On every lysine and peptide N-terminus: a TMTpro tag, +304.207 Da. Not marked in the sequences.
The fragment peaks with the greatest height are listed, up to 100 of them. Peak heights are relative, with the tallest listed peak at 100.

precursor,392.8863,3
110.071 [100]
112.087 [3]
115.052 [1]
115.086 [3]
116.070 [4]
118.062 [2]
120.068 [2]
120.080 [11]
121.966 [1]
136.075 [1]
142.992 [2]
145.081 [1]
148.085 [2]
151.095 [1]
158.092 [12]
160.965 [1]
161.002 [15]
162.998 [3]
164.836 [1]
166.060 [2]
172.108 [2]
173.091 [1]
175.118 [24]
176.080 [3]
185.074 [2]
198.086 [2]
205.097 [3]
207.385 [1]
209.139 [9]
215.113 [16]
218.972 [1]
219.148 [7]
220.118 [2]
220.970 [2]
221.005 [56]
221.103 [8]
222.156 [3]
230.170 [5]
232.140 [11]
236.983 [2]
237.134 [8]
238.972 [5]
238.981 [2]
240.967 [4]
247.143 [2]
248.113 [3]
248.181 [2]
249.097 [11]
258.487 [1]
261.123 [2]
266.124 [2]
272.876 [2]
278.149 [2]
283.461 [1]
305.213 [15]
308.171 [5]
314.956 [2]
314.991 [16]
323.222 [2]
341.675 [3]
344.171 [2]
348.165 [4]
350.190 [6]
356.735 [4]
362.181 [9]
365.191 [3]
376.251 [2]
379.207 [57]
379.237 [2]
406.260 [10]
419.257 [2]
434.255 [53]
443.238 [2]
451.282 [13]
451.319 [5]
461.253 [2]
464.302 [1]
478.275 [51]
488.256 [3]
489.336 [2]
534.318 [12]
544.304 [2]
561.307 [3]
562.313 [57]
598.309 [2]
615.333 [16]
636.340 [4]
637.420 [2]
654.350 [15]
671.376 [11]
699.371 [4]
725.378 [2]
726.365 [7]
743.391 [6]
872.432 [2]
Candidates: {"EQHVFGR": "99%"}
Mass error: -0.1 ppm; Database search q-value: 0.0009; From protein: Ras-interacting protein 1 (Rasip1, Q3U0S6); Neutral mass: 1175.637 Da
Peak identities:
* 175.118 = y1
* 232.140 = y2
* 379.207 = y3
* 478.275 = y4
* 615.333 = y5
* 308.171 = y5++
* 743.391 = y6
* 434.255 = b1
* 562.313 = b2
* 699.371 = b3
* 350.190 = b3++
* 158.092 = y1-NH3
* 215.113 = y2-NH3
* 362.181 = y3-NH3
* 461.253 = y4-NH3
* 598.309 = y5-NH3
* 726.365 = y6-NH3
* 544.304 = b2-H2O
* 341.675 = b3-NH3++
* 406.260 = a1
* 534.318 = a2
* 671.376 = a3
* 205.097 = internal-FG
* 209.139 = internal-HV-CO
* 219.148 = internal-VF-CO
* 237.134 = internal-HV
* 247.143 = internal-VF
* 266.124 = internal-QH
* 365.191 = internal-QHV
* 110.071 = imm. H
* 112.087 = imm. R-NH3
* 120.080 = imm. F
* 305.213 = cleaved tag

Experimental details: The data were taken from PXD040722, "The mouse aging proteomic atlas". The sample was prepared from Mus musculus. The sample: strain: C57BL/6J; genotype: wild type; mixed in run: ages 6, 15, 24 and 30 months. The digestion used trypsin. Source instrument: Orbitrap Fusion Lumos.